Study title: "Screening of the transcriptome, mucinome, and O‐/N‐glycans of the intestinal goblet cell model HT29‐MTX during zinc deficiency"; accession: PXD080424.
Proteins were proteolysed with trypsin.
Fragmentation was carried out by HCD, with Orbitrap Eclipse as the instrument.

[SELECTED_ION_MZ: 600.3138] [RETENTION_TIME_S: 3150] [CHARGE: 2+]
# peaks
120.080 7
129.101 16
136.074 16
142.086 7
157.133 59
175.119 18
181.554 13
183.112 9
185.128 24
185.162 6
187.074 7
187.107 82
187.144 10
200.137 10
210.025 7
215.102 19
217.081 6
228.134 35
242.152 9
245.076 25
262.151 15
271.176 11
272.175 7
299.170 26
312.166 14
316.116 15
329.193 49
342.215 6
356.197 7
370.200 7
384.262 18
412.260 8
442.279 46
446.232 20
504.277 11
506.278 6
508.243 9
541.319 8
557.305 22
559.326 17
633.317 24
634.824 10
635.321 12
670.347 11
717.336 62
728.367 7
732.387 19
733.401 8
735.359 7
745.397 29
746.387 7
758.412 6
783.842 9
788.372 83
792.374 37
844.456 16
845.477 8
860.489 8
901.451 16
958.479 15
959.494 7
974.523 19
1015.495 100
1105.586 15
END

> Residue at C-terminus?
Arginine [R].

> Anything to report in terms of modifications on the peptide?
Affirmative: carbamidomethylation on C7.

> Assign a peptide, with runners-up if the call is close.
ALGGLAC(cam)DLPGR
Probability correct: 99%

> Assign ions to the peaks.
  1015.495 y10
  788.372 y7
  717.336 y6
  157.133 a2
  329.193 y3
  442.279 y4
  228.134 LGG internal
  299.170 b4
  185.128 b2
  557.305 y5
  175.119 y1
  384.262 a5
  901.451 y8
  958.479 y9
  312.166 y3-NH3
  271.176 a4
  242.152 b3
  508.243 y10++
  412.260 b5

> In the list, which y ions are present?
y1, y3, y4, y5, y6, y7, y8, y9 and y10.